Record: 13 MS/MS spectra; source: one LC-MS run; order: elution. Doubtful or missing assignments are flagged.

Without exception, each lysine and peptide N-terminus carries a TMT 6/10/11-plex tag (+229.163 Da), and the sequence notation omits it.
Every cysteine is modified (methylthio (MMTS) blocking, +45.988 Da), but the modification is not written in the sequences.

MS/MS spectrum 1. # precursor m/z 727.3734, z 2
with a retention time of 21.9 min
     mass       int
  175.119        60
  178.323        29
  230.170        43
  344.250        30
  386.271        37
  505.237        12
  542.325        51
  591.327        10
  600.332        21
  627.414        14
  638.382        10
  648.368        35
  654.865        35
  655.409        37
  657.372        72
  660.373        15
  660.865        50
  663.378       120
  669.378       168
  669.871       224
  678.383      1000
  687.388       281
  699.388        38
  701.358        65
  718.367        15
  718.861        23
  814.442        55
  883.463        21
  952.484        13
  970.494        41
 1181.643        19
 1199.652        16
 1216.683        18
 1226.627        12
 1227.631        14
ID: RSS[Phospho]LPVSNER
Conf.: fairly confident
Also possible: RS[Phospho]SLPVSNER, doubtful
The doubt is over which residue is modified.
Monoisotopic mass: 1452.7289 Da | Share of listed intensity explained: 55% | Organism: Mus musculus
Fragment annotation for the leading candidate: 175.119 (y1), 505.237 (y4), 701.358 (y6), 814.442 (y7), 386.271 (b1), 883.463 (y8-H3PO4), 970.494 (y9-H3PO4), 542.325 (b3-H3PO4), 655.409 (b4-H3PO4), 1181.643 (b9-H3PO4), 591.327 (b9-H3PO4(2+)), 678.383 (precursor-H3PO4(2+)), 718.367 (precursor-H2O(2+)), 718.861 (precursor-NH3(2+)), 230.170 (tag ion)

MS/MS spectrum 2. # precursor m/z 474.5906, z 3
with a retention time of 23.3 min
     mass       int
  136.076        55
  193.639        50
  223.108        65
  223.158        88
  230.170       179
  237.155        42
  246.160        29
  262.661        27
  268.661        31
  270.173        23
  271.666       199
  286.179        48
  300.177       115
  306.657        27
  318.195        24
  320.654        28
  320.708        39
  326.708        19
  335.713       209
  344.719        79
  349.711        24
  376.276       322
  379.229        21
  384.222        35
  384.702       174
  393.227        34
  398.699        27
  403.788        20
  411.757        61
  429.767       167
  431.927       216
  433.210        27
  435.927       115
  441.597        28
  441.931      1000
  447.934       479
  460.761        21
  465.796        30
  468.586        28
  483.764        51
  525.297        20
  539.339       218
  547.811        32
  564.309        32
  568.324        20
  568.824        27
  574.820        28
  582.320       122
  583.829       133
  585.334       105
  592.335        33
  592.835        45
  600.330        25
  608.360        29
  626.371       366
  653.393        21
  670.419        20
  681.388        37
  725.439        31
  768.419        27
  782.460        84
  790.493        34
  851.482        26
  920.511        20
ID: RSS[Phospho]GVSYK
Conf.: fairly confident
Also possible: RS[Phospho]SGVSYK, doubtful
The doubt is over which residue is modified.
Monoisotopic mass: 1420.7481 Da | Share of listed intensity explained: 50% | Organism: Mus musculus
Fragment annotation for the leading candidate: 376.276 (y1), 539.339 (y2), 270.173 (y2(2+)), 626.371 (y3), 725.439 (y4), 782.460 (y5), 193.639 (b1(2+)), 237.155 (b2(2+)), 320.654 (b3(2+)), 398.699 (b5(2+)), 608.360 (y3-H2O), 851.482 (y6-H3PO4), 271.666 (b3-H3PO4(2+)), 300.177 (b4-H3PO4(2+)), 349.711 (b5-H3PO4(2+)), 393.227 (b6-H3PO4(2+)), 433.210 (b6-H2O(2+)), 441.931 (precursor-H3PO4(3+)), 468.586 (precursor-H2O(3+)), 136.076 (Imm-Y), 230.170 (tag ion)

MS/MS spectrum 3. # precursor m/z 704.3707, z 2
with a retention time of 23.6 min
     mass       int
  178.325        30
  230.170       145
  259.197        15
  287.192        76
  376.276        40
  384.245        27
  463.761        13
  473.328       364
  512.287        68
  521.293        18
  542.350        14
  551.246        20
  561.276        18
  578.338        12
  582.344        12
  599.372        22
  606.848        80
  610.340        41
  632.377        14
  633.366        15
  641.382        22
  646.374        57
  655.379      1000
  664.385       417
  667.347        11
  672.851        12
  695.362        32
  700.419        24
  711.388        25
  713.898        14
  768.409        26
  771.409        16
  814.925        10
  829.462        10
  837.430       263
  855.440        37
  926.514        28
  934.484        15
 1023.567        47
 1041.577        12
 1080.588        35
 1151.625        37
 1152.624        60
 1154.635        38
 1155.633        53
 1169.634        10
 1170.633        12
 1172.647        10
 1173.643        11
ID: GPPETGS[Phospho]PK
Conf.: confident
Monoisotopic mass: 1406.7212 Da | Share of listed intensity explained: 69% | Organism: Mus musculus
Fragment annotation: 376.276 (y1), 473.328 (y2), 561.276 (y8(2+)), 287.192 (b1), 384.245 (b2), 610.340 (b4), 711.388 (b5), 768.409 (b6), 542.350 (y3-H3PO4), 599.372 (y4-H3PO4), 700.419 (y5-H3PO4), 829.462 (y6-H3PO4), 926.514 (y7-H3PO4), 463.761 (y7-H3PO4(2+)), 1023.567 (y8-H3PO4), 512.287 (y8-H3PO4(2+)), 837.430 (b7-H3PO4), 934.484 (b8-H3PO4), 259.197 (a1), 582.344 (a4), 655.379 (precursor-H3PO4(2+)), 695.362 (precursor-H2O(2+)), 230.170 (tag ion)

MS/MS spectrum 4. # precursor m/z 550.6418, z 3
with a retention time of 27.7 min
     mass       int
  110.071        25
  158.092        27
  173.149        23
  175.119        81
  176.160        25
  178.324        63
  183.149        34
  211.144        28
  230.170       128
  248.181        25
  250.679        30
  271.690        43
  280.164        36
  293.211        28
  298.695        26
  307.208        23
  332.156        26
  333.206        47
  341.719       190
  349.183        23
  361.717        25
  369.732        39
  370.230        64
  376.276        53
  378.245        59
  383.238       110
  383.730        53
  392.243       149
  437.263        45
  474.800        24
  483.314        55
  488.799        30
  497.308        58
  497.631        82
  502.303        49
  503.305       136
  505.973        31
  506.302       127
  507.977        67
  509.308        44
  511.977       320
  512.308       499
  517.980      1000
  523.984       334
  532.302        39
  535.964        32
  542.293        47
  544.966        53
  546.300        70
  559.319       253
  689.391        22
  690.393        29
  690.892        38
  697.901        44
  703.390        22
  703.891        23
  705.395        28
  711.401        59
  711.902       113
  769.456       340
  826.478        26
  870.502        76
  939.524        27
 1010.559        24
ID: RRAS[Phospho]TPLPLSSR
Conf.: confident
Monoisotopic mass: 1648.8977 Da | Share of listed intensity explained: 48% | Organism: Mus musculus
Fragment annotation: 175.119 (y1), 349.183 (y3), 559.319 (y5), 280.164 (y5(2+)), 769.456 (y7), 870.502 (y8), 271.690 (b2(2+)), 307.208 (b3(2+)), 546.300 (b7(2+)), 158.092 (y1-NH3), 332.156 (y3-NH3), 542.293 (y5-NH3), 939.524 (y9-H3PO4), 1010.559 (y10-H3PO4), 298.695 (b3-NH3(2+)), 341.719 (b4-H3PO4(2+)), 392.243 (b5-H3PO4(2+)), 497.308 (b7-H3PO4(2+)), 517.980 (precursor-H3PO4(3+)), 544.966 (precursor-NH3(3+)), 183.149 (internal-PL-CO), 211.144 (internal-PL), 230.170 (tag ion)

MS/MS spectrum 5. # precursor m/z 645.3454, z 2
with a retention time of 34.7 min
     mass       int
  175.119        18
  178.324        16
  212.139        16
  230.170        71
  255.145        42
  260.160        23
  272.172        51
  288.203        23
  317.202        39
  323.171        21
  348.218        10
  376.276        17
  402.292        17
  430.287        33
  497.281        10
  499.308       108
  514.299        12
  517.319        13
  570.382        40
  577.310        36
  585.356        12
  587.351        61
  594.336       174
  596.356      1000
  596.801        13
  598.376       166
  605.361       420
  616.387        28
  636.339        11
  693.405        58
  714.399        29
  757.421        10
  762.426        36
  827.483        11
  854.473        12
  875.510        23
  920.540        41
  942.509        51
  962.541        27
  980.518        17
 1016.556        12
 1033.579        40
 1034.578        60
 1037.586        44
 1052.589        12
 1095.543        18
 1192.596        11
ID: SLS[Phospho]VPPQPR
Conf.: confident
Monoisotopic mass: 1288.6743 Da | Share of listed intensity explained: 65% | Organism: Mus musculus
Fragment annotation: 175.119 (y1), 272.172 (y2), 497.281 (y4), 594.336 (y5), 693.405 (y6), 317.202 (b1), 430.287 (b2), 255.145 (y2-NH3), 577.310 (y5-NH3), 762.426 (y7-H3PO4), 875.510 (y8-H3PO4), 499.308 (b3-H3PO4), 598.376 (b4-H3PO4), 920.540 (b7-H3PO4), 402.292 (a2), 596.356 (precursor-H3PO4(2+)), 636.339 (precursor-H2O(2+)), 323.171 (internal-PPQ), 230.170 (tag ion)

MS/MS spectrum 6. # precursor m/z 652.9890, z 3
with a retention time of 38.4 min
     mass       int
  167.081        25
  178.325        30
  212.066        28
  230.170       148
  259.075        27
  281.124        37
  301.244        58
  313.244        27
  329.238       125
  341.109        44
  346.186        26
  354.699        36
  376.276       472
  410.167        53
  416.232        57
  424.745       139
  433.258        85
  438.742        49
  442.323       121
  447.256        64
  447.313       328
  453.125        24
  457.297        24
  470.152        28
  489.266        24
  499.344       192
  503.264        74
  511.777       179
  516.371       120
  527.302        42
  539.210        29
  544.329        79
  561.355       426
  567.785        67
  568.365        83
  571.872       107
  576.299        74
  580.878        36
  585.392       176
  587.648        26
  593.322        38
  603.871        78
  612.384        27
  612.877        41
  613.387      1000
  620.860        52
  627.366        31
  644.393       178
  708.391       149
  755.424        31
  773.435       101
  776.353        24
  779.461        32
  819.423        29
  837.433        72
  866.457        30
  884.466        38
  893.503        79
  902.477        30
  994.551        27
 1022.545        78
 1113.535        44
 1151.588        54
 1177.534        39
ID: VLGNPS[Phospho]NEEM[Oxidation]NAK
Conf.: confident
Monoisotopic mass: 1955.9429 Da | Share of listed intensity explained: 65% | Organism: Mus musculus
Fragment annotation: 376.276 (y1), 447.313 (y2), 561.355 (y3), 708.391 (y4), 354.699 (y4(2+)), 837.433 (y5), 329.238 (b1), 442.323 (b2), 499.344 (b3), 613.387 (b4), 544.329 (y3-NH3), 644.393 (y4-CH4SO), 346.186 (y4-NH3(2+)), 773.435 (y5-CH4SO), 819.423 (y5-H2O), 902.477 (y6-CH4SO), 779.461 (b6-H3PO4), 893.503 (b7-H3PO4), 1022.545 (b8-H3PO4), 1151.588 (b9-H3PO4), 301.244 (a1), 585.392 (a4), 230.170 (tag ion)

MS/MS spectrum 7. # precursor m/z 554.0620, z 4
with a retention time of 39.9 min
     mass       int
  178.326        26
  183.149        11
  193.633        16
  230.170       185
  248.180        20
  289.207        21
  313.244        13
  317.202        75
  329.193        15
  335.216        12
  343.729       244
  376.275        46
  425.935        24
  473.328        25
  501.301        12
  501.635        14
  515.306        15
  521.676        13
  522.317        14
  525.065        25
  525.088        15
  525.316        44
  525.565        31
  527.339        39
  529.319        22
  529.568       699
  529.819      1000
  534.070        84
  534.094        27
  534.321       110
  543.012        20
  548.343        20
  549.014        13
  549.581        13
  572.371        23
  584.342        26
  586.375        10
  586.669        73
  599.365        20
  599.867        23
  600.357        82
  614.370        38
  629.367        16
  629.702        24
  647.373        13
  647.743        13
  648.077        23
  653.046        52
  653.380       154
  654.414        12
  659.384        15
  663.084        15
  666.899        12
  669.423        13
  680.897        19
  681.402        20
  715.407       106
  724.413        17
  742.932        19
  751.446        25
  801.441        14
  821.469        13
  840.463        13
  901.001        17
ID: SPLSPEKYS[Phospho]PGRK
Conf.: confident
Monoisotopic mass: 2212.2226 Da | Share of listed intensity explained: 68%
Fragment annotation: 376.275 (y1), 343.729 (y4(2+)), 317.202 (b1), 527.339 (b3), 614.370 (b4), 840.463 (b6), 599.365 (b7(2+)), 680.897 (b8(2+)), 572.371 (y3-NH3), 669.423 (y4-NH3), 335.216 (y4-NH3(2+)), 751.446 (y9-H3PO4(2+)), 715.407 (b9-H3PO4(2+)), 289.207 (a1), 586.375 (a4), 529.568 (precursor-H3PO4(4+)), 230.170 (tag ion), 529.819 (precursor-H3PO4(4+) iso1), 599.867 (b7(2+) iso1), 681.402 (b8(2+) iso1)

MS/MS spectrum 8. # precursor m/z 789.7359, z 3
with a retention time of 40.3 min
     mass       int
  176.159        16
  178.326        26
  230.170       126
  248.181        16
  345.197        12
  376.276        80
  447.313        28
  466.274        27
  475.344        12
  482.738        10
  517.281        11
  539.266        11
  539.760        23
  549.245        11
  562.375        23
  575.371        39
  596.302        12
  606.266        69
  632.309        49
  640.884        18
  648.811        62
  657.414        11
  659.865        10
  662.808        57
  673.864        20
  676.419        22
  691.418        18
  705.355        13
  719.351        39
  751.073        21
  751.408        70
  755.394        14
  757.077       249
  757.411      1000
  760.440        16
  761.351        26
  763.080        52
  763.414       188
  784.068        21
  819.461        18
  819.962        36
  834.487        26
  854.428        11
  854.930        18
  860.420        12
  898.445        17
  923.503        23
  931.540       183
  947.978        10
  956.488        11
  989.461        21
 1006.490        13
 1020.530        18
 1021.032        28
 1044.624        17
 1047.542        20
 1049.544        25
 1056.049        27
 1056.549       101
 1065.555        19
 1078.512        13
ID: GTEDEVEKYS[Phospho]ESVK
Conf.: confident
Monoisotopic mass: 2366.1863 Da | Share of listed intensity explained: 25% | Organism: Mus musculus
Fragment annotation: 376.276 (y1), 475.344 (y2), 562.375 (y3), 691.418 (y4), 517.281 (b3), 632.309 (b4), 761.351 (b5), 860.420 (b6), 989.461 (b7), 673.864 (b8(2+)), 755.394 (b9(2+)), 760.440 (y5-H3PO4), 923.503 (y6-H3PO4), 640.884 (y7-H3PO4(2+)), 819.461 (y10-H3PO4(2+)), 854.428 (b11-H3PO4(2+)), 757.077 (precursor-H3PO4(3+)), 784.068 (precursor-NH3(3+)), 230.170 (tag ion), 854.930 (b11-H3PO4(2+) iso1)

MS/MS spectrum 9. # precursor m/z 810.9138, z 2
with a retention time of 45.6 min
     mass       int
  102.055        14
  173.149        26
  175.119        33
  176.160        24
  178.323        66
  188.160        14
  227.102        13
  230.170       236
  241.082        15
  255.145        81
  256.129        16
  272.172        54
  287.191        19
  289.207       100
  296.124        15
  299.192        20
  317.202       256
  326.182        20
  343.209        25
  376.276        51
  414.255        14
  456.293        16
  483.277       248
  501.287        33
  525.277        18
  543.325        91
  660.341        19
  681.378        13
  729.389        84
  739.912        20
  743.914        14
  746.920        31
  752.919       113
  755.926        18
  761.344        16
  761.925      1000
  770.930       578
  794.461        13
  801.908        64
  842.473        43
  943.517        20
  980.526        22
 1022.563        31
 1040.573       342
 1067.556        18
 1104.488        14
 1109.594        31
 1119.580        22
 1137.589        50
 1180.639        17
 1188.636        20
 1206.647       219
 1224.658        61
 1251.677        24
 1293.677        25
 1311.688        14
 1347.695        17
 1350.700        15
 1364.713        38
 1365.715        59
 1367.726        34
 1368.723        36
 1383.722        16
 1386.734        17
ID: SPS[Phospho]PTLGESLAPR
Conf.: confident
Monoisotopic mass: 1619.8123 Da | Share of listed intensity explained: 67% | Organism: Mus musculus
Fragment annotation: 175.119 (y1), 272.172 (y2), 343.209 (y3), 456.293 (y4), 543.325 (y5), 729.389 (y7), 842.473 (y8), 943.517 (y9), 1040.573 (y10), 317.202 (b1), 414.255 (b2), 255.145 (y2-NH3), 326.182 (y3-NH3), 1022.563 (y10-H2O), 1109.594 (y11-H3PO4), 1206.647 (y12-H3PO4), 483.277 (b3-H3PO4), 681.378 (b5-H3PO4), 761.344 (b5-H2O), 794.461 (b6-H3PO4), 980.526 (b8-H3PO4), 1067.556 (b9-H3PO4), 1180.639 (b10-H3PO4), 1251.677 (b11-H3PO4), 289.207 (a1), 761.925 (precursor-H3PO4(2+)), 801.908 (precursor-H2O(2+)), 102.055 (Imm-E), 230.170 (tag ion)

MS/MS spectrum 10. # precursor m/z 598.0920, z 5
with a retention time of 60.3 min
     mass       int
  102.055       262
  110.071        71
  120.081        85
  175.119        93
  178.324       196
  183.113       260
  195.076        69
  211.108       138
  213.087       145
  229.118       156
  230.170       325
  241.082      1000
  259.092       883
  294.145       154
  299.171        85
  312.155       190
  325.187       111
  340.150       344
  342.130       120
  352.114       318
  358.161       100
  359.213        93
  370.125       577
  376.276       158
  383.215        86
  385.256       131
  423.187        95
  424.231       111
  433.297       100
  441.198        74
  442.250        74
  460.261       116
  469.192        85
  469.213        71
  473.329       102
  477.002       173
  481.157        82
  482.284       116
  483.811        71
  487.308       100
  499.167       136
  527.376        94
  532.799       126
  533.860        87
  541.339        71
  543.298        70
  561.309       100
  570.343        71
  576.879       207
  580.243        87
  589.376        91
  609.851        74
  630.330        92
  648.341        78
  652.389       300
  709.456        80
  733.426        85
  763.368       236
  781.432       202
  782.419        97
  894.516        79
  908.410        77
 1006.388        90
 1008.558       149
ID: ETTSDPSRT[Phospho]PEEEPLNLEGLVAHR
Conf.: leaning
Also possible: ETTSDPS[Phospho]RTPEEEPLNLEGLVAHR, doubtful
The doubt is over which residue is modified.
Organism: Mus musculus
Fragment annotation for the leading candidate: 175.119 (y1), 383.215 (y3), 482.284 (y4), 652.389 (y6), 781.432 (y7), 894.516 (y8), 1008.558 (y9), 609.851 (y11(2+)), 359.213 (b1), 460.261 (b2), 561.309 (b3), 648.341 (b4), 763.368 (b5), 442.250 (b2-H2O), 543.298 (b3-H2O), 630.330 (b4-H2O), 102.055 (Imm-E), 110.071 (Imm-H), 230.170 (tag ion)

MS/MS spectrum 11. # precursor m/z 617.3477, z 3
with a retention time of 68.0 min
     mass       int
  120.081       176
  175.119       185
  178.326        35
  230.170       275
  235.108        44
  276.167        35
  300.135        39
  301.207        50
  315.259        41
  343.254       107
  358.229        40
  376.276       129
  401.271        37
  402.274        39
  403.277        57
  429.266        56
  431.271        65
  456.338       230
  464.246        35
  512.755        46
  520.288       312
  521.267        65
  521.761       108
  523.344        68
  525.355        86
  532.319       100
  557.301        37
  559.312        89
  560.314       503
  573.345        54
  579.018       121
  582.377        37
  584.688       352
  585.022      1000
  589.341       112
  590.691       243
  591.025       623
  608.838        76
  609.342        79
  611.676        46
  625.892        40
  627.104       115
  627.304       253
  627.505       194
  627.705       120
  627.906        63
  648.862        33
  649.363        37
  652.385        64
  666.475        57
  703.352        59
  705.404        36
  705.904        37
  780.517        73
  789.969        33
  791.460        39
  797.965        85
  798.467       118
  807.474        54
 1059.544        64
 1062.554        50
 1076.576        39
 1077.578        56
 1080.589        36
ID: LLPLNIRNS[Phospho]PFTR
Conf.: confident
Monoisotopic mass: 1849.0178 Da | Share of listed intensity explained: 28% | Organism: Mus musculus
Fragment annotation: 175.119 (y1), 276.167 (y2), 520.288 (y4), 343.254 (b1), 456.338 (b2), 666.475 (b4), 780.517 (b5), 525.355 (b7(2+)), 582.377 (b8(2+)), 703.352 (y6-H3PO4), 648.862 (y11-H3PO4(2+)), 315.259 (a1), 584.688 (precursor-H3PO4(3+)), 611.676 (precursor-NH3(3+)), 120.081 (Imm-F), 230.170 (tag ion), 649.363 (y11-H3PO4(2+) iso1)

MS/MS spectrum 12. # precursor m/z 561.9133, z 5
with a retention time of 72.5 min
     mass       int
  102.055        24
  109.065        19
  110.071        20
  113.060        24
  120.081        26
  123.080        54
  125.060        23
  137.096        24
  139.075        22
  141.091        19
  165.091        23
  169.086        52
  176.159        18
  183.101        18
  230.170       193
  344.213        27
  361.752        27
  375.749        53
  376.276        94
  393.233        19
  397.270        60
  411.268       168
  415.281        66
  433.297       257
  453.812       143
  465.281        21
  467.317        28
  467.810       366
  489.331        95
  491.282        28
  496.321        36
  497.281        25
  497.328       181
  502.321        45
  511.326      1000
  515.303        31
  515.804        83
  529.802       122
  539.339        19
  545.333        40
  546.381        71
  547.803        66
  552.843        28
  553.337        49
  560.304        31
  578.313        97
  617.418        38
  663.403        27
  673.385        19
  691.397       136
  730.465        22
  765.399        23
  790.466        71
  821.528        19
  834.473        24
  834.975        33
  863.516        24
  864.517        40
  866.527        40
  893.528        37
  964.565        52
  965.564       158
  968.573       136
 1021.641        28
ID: NFSLVLYKEDVS[Phospho]PGTAIGK
Conf.: fairly confident
Also possible: NFSLVLYKEDVSPGT[Phospho]AIGK, doubtful
The doubt is over which residue is modified.
Monoisotopic mass: 2804.5334 Da | Share of listed intensity explained: 25% | Organism: Mus musculus
Fragment annotation for the leading candidate: 376.276 (y1), 433.297 (y2), 546.381 (y3), 617.418 (y4), 344.213 (b1), 491.282 (b2), 578.313 (b3), 691.397 (b4), 790.466 (b5), 834.473 (b10(2+)), 560.304 (b3-H2O), 673.385 (b4-H2O), 663.403 (a4), 102.055 (Imm-E), 120.081 (Imm-F), 230.170 (tag ion), 834.975 (b10(2+) iso1)

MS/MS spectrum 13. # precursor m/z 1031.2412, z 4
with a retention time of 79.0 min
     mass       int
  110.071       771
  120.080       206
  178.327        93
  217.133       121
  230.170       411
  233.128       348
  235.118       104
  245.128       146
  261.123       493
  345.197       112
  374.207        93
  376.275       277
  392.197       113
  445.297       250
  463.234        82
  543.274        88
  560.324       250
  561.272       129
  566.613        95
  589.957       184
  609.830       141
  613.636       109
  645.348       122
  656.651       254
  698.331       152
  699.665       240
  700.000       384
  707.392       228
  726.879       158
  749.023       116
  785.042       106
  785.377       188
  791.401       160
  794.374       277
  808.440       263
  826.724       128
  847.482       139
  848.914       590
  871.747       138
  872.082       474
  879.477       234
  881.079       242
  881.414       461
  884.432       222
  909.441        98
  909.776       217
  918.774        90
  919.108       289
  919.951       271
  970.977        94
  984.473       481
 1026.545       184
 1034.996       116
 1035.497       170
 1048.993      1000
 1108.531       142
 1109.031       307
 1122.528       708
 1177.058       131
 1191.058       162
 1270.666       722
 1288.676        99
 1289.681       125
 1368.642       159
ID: DSEHYKAYEDAAEEFHPYIPFFATFDS[Phospho]K
Conf.: confident
Monoisotopic mass: 4120.9381 Da | Share of listed intensity explained: 82% | Organism: Mus musculus
Fragment annotation: 376.275 (y1), 543.274 (y2), 1368.642 (y9), 345.197 (b1), 561.272 (b3), 698.331 (b4), 609.830 (b6(2+)), 1289.681 (b7), 645.348 (b7(2+)), 726.879 (b8(2+)), 791.401 (b9(2+)), 848.914 (b10(2+)), 884.432 (b11(2+)), 589.957 (b11(3+)), 919.951 (b12(2+)), 613.636 (b12(3+)), 984.473 (b13(2+)), 656.651 (b13(3+)), 1048.993 (b14(2+)), 699.665 (b14(3+)), 1122.528 (b15(2+)), 1191.058 (b16(2+)), 794.374 (b16(3+)), 826.724 (b17(3+)), 881.079 (b18(3+)), 918.774 (b19(3+)), 445.297 (y2-H3PO4), 560.324 (y3-H3PO4), 707.392 (y4-H3PO4), 808.440 (y5-H3PO4), 879.477 (y6-H3PO4), 1026.545 (y7-H3PO4), 1270.666 (y9-H3PO4), 217.133 (internal-PF-CO), 233.128 (internal-PY-CO), 235.118 (internal-HP), 245.128 (internal-PF), 261.123 (internal-PY), 374.207 (internal-PYI), 392.197 (internal-PFF), 463.234 (internal-PFFA), 110.071 (Imm-H), 120.080 (Imm-F), 230.170 (tag ion), 700.000 (b14(3+) iso1), 881.414 (b18(3+) iso1), 919.108 (b19(3+) iso1)

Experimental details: Taxonomy: Mus musculus. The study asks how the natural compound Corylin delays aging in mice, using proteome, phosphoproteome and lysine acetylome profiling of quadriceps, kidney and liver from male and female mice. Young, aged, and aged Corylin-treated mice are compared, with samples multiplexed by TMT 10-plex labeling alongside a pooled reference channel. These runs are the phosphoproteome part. Sample conditions: strain: C57BL/6J; material: quadriceps muscle; extract: TiO2 phosphopeptide enrichment (acetyl-lysine flow-through); sex: male; mixed groups: young, aged, aged + Corylin, pooled reference. The protein sample was treated with trypsin for digestion. Acquisition instrument: Orbitrap Fusion Lumos.